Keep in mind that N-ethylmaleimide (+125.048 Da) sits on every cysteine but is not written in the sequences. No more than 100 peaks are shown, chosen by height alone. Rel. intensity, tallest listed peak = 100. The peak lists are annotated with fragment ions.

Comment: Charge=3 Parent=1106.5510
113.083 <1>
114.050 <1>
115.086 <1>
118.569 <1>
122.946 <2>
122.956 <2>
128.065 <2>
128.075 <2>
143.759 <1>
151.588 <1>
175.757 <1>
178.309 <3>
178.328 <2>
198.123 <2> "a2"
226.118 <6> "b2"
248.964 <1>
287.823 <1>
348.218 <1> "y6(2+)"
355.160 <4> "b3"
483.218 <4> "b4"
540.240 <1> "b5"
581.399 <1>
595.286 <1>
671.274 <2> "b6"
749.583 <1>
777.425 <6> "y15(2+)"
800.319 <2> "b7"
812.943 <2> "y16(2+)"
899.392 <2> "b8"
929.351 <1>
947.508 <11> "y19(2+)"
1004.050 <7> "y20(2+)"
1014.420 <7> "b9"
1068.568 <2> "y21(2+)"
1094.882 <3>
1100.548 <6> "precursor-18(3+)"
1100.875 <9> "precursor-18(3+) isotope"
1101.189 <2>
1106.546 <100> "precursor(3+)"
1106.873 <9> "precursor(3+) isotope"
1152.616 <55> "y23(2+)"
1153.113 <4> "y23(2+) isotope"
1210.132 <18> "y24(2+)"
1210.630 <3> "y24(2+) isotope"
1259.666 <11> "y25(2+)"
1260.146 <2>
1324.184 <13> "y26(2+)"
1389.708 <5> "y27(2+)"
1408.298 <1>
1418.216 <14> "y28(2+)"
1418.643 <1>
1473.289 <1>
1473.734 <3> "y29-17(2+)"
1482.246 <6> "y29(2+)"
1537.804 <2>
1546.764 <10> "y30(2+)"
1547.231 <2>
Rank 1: PQEQGMEVDPAELPATAPQASTSVSTPAPVRR
Match probability: 0.90
Modified residues: none
Chemical formula: C140H229N41O50S
Theoretical neutral mass: 3316.6358 Da
Precursor mass error: -1.4 ppm
Intensity explained: 90%
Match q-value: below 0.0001
From protein: HECT-type E3 ubiquitin transferase (FGENESH: predicted gene_6.181, A0A0K3CEP6)
Location: 216-247
Taxon: Rhodotorula toruloides
Precursor neutral mass: 3316.631 Da
Order not shown by the fragments: P1-Q2, P10-A11, P14-T16, P18-T26, P27-R32

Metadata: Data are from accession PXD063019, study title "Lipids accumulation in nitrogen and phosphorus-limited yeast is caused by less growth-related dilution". Species listed for the study: Yarrowia lipolytica and Rhodotorula toruloides. The sample: strain: IFO0880; material: cells; method: label-free data-dependent acquisition, Orbitrap Fusion Lumos. The peptides come from proteins digested with trypsin. Peptides were fragmented with HCD.